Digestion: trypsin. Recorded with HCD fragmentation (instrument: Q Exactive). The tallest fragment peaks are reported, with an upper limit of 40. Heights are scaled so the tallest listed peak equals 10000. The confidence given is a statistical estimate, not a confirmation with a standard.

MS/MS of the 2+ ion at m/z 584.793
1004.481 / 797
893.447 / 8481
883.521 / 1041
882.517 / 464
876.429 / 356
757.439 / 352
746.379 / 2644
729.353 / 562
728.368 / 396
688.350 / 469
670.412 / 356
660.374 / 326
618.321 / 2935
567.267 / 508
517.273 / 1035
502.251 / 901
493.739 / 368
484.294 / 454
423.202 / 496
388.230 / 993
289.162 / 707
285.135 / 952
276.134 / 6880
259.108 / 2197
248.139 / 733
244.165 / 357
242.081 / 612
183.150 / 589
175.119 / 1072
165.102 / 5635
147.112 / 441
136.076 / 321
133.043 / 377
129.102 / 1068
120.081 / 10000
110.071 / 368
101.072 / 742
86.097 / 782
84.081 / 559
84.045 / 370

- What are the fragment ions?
  y1 at 175.119; y2 at 289.162; y3 at 388.230; y4 at 517.273; y5 at 618.321; y6 at 746.379; y7 at 893.447; b2 at 276.134; b3 at 423.202; y6-H2O at 728.368; y6-NH3 at 729.353; y7-NH3 at 876.429; y8-NH3 at 1004.481; y8-H2O 2+ at 502.251; b2-NH3 at 259.108; a2 at 248.139; imm E-H2O at 84.045; imm Q at 101.072; imm F at 120.081

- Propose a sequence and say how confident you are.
  FQFQTEVNR
Certainty: 99%
Alternative assignments: -

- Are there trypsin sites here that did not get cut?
  There are none.

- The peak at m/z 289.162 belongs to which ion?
  Peak at m/z 289.162, assigned y2: the last 2 residues (NR), charge 1+.

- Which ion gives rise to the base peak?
  m/z 120.081 is identified as imm F, representing the immonium ion of phenylalanine.